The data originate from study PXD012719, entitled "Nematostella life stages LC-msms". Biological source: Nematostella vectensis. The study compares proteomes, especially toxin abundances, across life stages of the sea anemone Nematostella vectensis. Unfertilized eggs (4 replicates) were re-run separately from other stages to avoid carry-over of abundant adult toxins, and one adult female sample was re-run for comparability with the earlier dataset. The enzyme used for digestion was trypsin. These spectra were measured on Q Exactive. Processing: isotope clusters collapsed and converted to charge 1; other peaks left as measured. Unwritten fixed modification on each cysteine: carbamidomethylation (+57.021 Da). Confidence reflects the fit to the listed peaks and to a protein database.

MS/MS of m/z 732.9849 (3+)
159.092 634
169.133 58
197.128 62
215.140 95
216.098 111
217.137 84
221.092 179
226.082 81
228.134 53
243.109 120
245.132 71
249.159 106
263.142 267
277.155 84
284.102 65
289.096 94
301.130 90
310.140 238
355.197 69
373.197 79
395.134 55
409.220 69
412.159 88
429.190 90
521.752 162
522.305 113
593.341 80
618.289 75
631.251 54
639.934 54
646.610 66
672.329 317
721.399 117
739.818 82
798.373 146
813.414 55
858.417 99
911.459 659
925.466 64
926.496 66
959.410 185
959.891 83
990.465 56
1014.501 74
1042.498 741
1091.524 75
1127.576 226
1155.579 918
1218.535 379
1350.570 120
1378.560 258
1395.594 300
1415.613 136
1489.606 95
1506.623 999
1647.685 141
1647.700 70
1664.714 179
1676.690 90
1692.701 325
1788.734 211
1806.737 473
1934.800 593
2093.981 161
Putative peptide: KVCFHWTSGDCQWNQMI
Reliability: 99%
Alternative assignments: n/a
Mods: only the fixed ones
Elemental formula: C96H137N27O27S3
Calculated monoisotopic mass: 2195.9339 Da
Mass error: -0.5 ppm
Share of listed intensity explained: 44%
Cleavages seen: 7 of 16
Precursor neutral mass: 2195.933 Da
Termini: one end was not made by the enzyme
Order not shown by the fragments: K1-H5, W6-D10, M16-I17
Labelled peaks: [(159.09, "imm. W"), (243.11, "NQ internal"), (245.13, "y2-H2O"), (263.14, "y2"), (289.10, "CQ internal"), (301.13, "WN internal"), (429.19, "QWN internal"), (672.33, "b5"), (1218.54, "b10"), (1350.57, "a11"), (1378.56, "b11"), (1489.61, "b12-NH3"), (1506.62, "b12"), (1664.71, "a13"), (1692.70, "b13"), (1788.73, "b14-H2O"), (1806.74, "b14"), (1934.80, "b15")]